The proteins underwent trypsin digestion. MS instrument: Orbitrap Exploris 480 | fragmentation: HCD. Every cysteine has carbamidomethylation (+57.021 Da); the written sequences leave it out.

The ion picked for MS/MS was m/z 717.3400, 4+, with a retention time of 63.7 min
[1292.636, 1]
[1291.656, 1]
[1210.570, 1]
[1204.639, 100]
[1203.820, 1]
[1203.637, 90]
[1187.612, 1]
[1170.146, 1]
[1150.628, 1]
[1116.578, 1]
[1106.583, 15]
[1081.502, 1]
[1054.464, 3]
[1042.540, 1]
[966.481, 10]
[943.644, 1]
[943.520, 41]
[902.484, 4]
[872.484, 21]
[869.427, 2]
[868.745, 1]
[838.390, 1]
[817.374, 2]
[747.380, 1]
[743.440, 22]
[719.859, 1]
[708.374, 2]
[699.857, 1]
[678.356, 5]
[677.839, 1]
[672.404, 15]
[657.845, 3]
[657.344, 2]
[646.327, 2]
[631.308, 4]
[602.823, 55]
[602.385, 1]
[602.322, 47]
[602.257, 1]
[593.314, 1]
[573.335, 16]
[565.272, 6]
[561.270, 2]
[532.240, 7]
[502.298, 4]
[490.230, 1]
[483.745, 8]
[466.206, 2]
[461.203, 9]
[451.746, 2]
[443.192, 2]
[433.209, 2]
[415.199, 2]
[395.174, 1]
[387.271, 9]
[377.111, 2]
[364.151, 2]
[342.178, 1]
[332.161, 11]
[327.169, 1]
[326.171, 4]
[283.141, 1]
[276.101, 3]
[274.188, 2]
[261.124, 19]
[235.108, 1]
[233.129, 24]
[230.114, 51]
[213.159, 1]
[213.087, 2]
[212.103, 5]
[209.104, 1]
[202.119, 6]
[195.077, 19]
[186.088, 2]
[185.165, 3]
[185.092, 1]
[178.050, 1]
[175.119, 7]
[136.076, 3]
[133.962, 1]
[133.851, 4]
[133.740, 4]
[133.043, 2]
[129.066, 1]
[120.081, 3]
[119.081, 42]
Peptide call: HAGAEVICTDVGM(ox)AFPLDPPELM(ox)AHR
Assignment confidence: 0.90
Monoisotopic mass: 2865.3248 Da
Precursor error: +2.1 ppm
Share of listed intensity explained: 8%
Measured neutral mass: 2865.331 Da
Order not fixed by the main ion series: H1-A2, G3-E5, T9-D10, V11-A14, P16-L17, P20-H25
Fragment ions: 120.081: imm. F, 133.043: imm. C(cam), 175.119: y1, 209.104: b2, 283.141: b6(2+), 451.746: y8-CH4SO(2+), 466.206: b5, 483.745: y8(2+), 565.272: b6, 646.327: y11(2+), 678.356: b7, 708.374: y6-CH4SO, 719.859: y12(2+), 838.390: b8, 869.427: y7, 902.484: y8-CH4SO, 966.481: y8, 1054.464: b10, 1081.502: y9, 1291.656: y11
Probable co-eluting peptide: TQPYAEAVADLVR, charge 2, m/z 716.88; its peaks: 230.114: b2, 274.188: y2, 387.271: y3, 490.230: b4, 502.298: y4, 561.270: b5, 573.335: y5, 672.404: y6, 743.440: y7, 872.484: y8, 943.520: y9, 1106.583: y10, 1203.637: y11